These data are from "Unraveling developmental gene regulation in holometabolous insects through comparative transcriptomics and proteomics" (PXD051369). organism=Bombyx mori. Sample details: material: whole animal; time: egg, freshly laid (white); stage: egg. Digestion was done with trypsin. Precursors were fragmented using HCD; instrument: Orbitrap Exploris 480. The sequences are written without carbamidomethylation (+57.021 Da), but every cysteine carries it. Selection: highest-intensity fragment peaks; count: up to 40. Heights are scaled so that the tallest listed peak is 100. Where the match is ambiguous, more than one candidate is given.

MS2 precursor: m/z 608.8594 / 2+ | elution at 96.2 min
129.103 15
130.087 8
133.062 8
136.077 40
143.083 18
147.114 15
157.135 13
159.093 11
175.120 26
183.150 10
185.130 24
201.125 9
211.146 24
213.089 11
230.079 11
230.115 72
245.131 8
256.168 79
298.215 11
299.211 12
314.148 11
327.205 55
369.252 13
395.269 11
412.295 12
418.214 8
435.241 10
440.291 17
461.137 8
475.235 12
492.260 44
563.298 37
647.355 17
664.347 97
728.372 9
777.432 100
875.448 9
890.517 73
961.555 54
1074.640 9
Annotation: 175.120 y1, 435.241 y3, 492.260 y4, 563.298 y5, 664.347 y6, 777.432 y7, 890.517 y8, 961.555 y9, 1074.640 y10, 143.083 b2, 256.168 b3, 327.205 b4, 440.291 b5, 418.214 y3-NH3, 475.235 y4-NH3, 299.211 a4, 412.295 a5, 157.135 internal AL-CO, 185.130 internal AL, 230.115 internal TAG, 298.215 internal LAL, 369.252 internal ALAL, 136.077 immonium Y
Proposed peptides:
#1 AALALLTAGPYR (confidence 0.99)
Modified residues: none; Monoisotopic mass: 1215.6976 Da; Share of listed intensity explained: 81%; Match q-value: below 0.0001; Residues the ladder does not order: P10-Y11